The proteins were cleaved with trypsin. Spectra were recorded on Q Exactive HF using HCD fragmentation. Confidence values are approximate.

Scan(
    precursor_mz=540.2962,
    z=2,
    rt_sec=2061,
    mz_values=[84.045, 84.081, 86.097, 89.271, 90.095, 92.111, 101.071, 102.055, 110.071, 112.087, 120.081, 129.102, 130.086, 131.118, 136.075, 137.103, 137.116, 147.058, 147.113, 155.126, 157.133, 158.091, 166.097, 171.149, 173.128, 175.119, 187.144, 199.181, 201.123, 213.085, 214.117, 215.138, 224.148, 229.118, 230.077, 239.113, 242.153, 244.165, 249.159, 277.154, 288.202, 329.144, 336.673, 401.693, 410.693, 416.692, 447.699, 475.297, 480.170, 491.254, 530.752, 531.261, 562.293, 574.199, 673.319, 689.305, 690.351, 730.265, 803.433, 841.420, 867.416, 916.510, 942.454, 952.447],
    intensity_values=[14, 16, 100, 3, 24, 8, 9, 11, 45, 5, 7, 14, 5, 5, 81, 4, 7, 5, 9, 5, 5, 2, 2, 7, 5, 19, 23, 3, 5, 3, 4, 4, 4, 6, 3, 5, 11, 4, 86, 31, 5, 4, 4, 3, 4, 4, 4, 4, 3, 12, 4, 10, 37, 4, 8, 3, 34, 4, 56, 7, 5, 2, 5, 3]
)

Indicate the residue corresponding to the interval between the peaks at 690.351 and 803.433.
Peak-to-peak difference 113.082; matches leucine or isoleucine (L/I), residue mass 113.084.

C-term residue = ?
It is arginine (R).

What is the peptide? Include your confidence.
YILQATNTR - confident

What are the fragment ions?
- imm. L/I, 86.097
- a2, 249.159
- imm. Y, 136.075
- y7, 803.433
- y5, 562.293
- y6, 690.351
- b2, 277.154
- y1, 175.119
- imm. Q-NH3, 84.045
- y4, 491.254
- imm. Q, 101.071
- y6-NH3, 673.319
- imm. R-NH3, 112.087
- y6-H2O^2+, 336.673
- y1-NH3, 158.091
- y8, 916.510

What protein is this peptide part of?
ADAMTS-like protein 3 (ADAMTSL3, P82987), residues 1403 to 1411.

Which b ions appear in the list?
b2.